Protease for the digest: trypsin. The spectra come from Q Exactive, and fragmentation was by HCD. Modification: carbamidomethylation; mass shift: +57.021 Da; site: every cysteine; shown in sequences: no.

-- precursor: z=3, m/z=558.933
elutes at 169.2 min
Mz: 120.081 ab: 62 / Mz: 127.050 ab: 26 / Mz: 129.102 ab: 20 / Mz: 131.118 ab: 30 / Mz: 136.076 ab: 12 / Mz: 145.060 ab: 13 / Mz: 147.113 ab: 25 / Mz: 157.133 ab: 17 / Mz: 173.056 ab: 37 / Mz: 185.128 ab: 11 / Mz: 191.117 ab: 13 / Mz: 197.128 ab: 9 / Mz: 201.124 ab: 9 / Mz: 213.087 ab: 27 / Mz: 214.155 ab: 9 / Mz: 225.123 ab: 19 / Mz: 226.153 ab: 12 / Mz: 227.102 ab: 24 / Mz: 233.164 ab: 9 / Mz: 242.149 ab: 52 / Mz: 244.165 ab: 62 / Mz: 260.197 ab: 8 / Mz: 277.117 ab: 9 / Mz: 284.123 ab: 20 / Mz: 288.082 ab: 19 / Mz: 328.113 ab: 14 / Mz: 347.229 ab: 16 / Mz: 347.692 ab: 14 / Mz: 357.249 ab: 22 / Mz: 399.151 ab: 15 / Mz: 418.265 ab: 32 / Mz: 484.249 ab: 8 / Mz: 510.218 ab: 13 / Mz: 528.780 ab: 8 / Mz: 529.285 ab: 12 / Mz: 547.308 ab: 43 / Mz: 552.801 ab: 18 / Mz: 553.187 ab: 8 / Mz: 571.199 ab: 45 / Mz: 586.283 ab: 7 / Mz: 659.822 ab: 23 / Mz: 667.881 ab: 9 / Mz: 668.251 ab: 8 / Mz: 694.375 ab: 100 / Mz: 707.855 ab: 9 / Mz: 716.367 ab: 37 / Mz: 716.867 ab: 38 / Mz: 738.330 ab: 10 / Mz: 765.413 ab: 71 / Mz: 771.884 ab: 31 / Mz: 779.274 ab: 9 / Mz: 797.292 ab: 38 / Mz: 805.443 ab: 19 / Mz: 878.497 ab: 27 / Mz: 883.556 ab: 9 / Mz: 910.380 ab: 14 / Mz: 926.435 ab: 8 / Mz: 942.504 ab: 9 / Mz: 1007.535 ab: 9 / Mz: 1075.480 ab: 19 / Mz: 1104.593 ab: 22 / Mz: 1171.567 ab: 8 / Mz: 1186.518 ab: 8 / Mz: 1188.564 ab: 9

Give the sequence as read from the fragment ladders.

The precursor at m/z 558.933 with charge 3+ has a neutral mass of 1673.777 Da.

From the C-terminus, the y series, with water plus one proton (19.018) as its origin:
y1 147.113: +128.095 = K
y2 260.197: +113.084 = L/I
y3 347.229: +87.032 = S
y4 418.265: +71.036 = A
y5 547.308: +129.043 = E
y6 694.375: +147.067 = F
y7 765.413: +71.038 = A
y8 878.497: +113.084 = L/I
y9 1007.535: +129.038 = E
y10 1104.593: +97.058 = P
Last y -> MH+ (whole peptide): 570.19 = an unassigned stretch

Here is the b series, read from the N-terminus and starting from a proton (1.007):
b2 173.056: +172.049 = tentatively D + G, order unknown
b3 288.082: +115.026 = D
b ion 571.199: +283.117 = tentatively P + W, order unknown
b ion 668.251: +97.052 = P
b ion 797.292: +129.041 = E
b ion 910.380: +113.088 = L/I

What the steps support is [172.049 Da]D[283.117 Da]PELAFEASLK; they leave the rest open. L stands for leucine or isoleucine, which have the same mass.

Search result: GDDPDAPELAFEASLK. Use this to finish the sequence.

Gap 172.049 -> GD (172.048)
Gap 283.117 -> PDA (283.117)
The peptide's calculated mass is 1673.778 Da.

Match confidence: almost certain
Peak annotations: 120.081 is imm. F | 129.102 is y1-H2O+ | 145.060 is a2+ | 147.113 is y1+ | 157.133 is LA-CO internal | 173.056 is b2+ | 185.128 is LA internal | 201.124 is y4-NH3++ | 213.087 is DP internal | 227.102 is PE internal | 260.197 is y2+ | 277.117 is FE internal | 284.123 is PDA internal | 288.082 is b3+ | 328.113 is DDP internal | 347.229 is y3+ | 347.692 is y6++ | 399.151 is DPDA internal | 418.265 is y4+ | 510.218 is PDAPE internal | 547.308 is y5+ | 552.801 is y10++ | 553.187 is b6-H2O+ | 571.199 is b6+ | 668.251 is b7+ | 694.375 is y6+ | 765.413 is y7+ | 797.292 is b8+ | 878.497 is y8+ | 910.380 is b9+ | 1007.535 is y9+ | 1104.593 is y10+